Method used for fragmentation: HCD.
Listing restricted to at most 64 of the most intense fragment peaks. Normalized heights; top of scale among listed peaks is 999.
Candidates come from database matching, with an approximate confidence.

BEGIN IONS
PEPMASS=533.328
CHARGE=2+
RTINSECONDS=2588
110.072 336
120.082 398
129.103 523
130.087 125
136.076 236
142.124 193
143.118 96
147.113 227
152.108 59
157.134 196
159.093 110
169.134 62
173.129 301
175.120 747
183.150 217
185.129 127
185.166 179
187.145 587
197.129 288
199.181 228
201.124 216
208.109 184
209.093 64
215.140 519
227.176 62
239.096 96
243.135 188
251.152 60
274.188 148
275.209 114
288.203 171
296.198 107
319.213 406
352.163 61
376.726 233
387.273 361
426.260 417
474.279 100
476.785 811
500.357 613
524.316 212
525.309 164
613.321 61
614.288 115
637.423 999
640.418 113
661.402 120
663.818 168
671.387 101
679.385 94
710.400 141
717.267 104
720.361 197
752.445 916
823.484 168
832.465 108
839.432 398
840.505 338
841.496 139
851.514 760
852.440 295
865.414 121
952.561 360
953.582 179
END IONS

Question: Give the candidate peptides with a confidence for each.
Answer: ITVDHLLVR
Probability: 99%

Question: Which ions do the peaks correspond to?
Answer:
| m/z | ion |
|---|---|
| 110.072 | Imm-H |
| 173.129 | TV-CO internal |
| 175.120 | y1 |
| 187.145 | a2 |
| 197.129 | b2-H2O |
| 199.181 | LL-CO internal |
| 201.124 | TV internal |
| 215.140 | b2 |
| 227.176 | LL internal |
| 251.152 | HL internal |
| 274.188 | y2 |
| 296.198 | b3-H2O |
| 319.213 | y5^2 |
| 352.163 | VDH internal |
| 376.726 | y6^2 |
| 387.273 | y3 |
| 426.260 | y7^2 |
| 476.785 | y8^2 |
| 500.357 | y4 |
| 637.423 | y5 |
| 679.385 | b6 |
| 752.445 | y6 |
| 851.514 | y7 |
| 952.561 | y8 |

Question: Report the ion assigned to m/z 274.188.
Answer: The signal at m/z 274.188 is annotated y2: the last 2 residues (VR), charge 1+.